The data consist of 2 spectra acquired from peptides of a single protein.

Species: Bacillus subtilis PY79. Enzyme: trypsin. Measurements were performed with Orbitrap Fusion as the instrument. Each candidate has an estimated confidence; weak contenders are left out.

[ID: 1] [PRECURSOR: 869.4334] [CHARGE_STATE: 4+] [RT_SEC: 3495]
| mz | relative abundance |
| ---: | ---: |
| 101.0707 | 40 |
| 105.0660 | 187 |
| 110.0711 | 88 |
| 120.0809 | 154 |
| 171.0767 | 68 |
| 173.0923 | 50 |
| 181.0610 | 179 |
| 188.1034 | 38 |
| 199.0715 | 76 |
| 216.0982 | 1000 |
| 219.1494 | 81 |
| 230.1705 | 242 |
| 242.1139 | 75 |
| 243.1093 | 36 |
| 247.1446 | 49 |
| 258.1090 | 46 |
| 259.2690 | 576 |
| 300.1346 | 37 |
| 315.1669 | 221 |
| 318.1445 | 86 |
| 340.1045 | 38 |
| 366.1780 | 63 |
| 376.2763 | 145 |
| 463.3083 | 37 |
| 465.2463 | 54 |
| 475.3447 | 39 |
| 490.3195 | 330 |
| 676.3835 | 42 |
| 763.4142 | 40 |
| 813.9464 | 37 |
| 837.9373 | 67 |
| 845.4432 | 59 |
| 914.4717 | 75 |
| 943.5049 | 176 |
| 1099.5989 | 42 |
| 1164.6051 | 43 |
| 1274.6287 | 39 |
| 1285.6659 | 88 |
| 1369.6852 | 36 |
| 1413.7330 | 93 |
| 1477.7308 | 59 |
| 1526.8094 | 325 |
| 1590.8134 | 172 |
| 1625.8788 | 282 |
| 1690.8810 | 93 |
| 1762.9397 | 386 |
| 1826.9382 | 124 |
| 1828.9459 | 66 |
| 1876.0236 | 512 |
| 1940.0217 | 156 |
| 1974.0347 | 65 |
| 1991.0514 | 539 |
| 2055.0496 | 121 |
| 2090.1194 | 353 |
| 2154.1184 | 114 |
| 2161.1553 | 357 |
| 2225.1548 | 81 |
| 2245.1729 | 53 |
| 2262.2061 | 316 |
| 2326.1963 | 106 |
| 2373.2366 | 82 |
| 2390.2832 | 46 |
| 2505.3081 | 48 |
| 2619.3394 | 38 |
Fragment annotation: 376.2763 = y1, 490.3195 = y2, 676.3835 = y4, 763.4142 = y5, 1477.7308 = y11, 1590.8134 = y12, 845.4432 = y13^2+, 1826.9382 = y14, 1940.0217 = y15, 2055.0496 = y16, 2154.1184 = y17, 2225.1548 = y18, 2326.1963 = y19, 216.0982 = b2, 315.1669 = b3, 943.5049 = y7-CH4SO, 1099.5989 = y8-CH4SO, 1274.6287 = y9-H2O, 1285.6659 = y10-CH4SO, 1413.7330 = y11-CH4SO, 1526.8094 = y12-CH4SO, 1625.8788 = y13-CH4SO, 1762.9397 = y14-CH4SO, 1876.0236 = y15-CH4SO, 1991.0514 = y16-CH4SO, 2090.1194 = y17-CH4SO, 2161.1553 = y18-CH4SO, 2262.2061 = y19-CH4SO, 2619.3394 = y22-CH4SO, 199.0715 = b2-NH3, 188.1034 = a2, 258.1090 = AAD internal, 366.1780 = DIH internal, 465.2463 = VDIH internal, 101.0707 = imm(Q), 110.0711 = imm(H), 120.0809 = imm(F), 230.1705 = cleaved tag
Hits:
1. SQVFSTAADNQTAVDIHVLQGERPM(+15.99)SADNK(+229.16) [98%]

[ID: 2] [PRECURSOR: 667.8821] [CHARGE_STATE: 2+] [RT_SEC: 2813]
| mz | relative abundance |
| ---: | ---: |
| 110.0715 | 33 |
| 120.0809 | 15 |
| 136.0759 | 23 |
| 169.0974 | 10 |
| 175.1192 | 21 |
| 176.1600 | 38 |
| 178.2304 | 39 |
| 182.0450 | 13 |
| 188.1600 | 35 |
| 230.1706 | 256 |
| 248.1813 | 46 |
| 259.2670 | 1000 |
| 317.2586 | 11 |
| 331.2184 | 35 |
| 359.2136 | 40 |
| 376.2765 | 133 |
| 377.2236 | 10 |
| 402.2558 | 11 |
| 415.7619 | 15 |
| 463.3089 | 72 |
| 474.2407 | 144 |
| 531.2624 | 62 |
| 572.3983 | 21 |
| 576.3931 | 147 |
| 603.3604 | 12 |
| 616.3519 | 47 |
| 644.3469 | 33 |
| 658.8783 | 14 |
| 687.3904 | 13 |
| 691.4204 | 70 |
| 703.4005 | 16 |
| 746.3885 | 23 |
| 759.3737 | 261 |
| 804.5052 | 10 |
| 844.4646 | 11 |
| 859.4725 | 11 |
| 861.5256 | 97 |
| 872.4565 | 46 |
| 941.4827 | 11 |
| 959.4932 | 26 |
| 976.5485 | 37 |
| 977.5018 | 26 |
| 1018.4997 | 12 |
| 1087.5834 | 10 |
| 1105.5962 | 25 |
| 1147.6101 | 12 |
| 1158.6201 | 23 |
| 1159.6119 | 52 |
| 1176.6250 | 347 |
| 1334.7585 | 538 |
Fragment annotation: 376.2765 = y1, 463.3089 = y2, 576.3931 = y3, 691.4204 = y4, 804.5052 = y5, 861.5256 = y6, 976.5485 = y7, 359.2136 = b1, 474.2407 = b2, 531.2624 = b3, 644.3469 = b4, 759.3737 = b5, 872.4565 = b6, 959.4932 = b7, 941.4827 = b7-H2O, 331.2184 = a1, 616.3519 = a4, 844.4646 = a6, 658.8783 = prec-H2O^2+, 1334.7585 = prec, 230.1706 = cleaved tag
Hits:
1. (+229.16)-EN(+0.98)GIDLSK(+229.16) [99%]

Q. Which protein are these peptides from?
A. Chaperone protein DnaK (dnaK, P17820).

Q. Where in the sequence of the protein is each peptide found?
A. ENGIDLSK (217-224), SQVFSTAADNQTAVDIHVLQGERPMSADNK (393-422).

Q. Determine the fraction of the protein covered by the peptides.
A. The peptides cover 38 of the 611 residues, i.e. 6%.